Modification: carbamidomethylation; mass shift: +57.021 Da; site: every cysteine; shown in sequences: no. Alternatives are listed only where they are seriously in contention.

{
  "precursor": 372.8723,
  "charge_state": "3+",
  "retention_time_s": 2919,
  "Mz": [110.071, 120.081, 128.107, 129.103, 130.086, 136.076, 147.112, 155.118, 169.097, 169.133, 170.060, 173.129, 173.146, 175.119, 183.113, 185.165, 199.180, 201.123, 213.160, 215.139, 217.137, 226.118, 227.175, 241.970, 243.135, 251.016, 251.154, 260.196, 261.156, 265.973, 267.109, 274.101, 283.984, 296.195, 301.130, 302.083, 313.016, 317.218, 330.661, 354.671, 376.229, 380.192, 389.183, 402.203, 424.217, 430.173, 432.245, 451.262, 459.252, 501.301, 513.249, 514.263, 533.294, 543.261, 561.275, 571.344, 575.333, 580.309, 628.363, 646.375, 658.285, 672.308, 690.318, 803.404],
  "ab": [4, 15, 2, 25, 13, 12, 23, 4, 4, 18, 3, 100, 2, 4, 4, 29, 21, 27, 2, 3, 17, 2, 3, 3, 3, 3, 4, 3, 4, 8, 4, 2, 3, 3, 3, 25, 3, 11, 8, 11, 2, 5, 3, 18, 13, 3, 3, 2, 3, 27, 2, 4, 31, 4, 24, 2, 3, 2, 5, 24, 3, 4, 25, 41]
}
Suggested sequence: LSIIEHYNK, probability 99%
Modifications: none; Elemental formula: C51H81N13O15; Calculated mass: 1115.5975 Da; Precursor mass error: -2.2 ppm; Backbone bonds with an ion: 7 of 8; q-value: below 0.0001; Neutral mass: 1115.595 Da; Residues the ladder does not order: L1-S2
Peak annotations: y1 at 147.112; y2 at 261.156; y3 at 424.217; y4 at 561.275; y5 at 690.318; y6 at 803.404; y6^2 at 402.203; b2 at 201.123; y1-18 at 129.103; y1-17 at 130.086; y5-18 at 672.308; b2-18 at 183.113; b3-18 at 296.195; a2 at 173.129; int II-28 at 199.180; int IE-28 at 215.139; int II at 227.175; int IE at 243.135; int EH at 267.109; int HY at 301.130; int IEH at 380.192; int EHY at 430.173; imm H at 110.071; imm Y at 136.076

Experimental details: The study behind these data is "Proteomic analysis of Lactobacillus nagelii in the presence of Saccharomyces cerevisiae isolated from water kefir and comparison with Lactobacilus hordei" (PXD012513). Recorded for this sample: organism: Liquorilactobacillus hordei; strain: TMW 1.1822; material: whole culture cells; treatment: none (single culture); time: 10 hour; medium: water kefir medium. The proteins were cleaved with trypsin. The peptide ions were fragmented by HCD; the mass spectrometer was Q Exactive HF.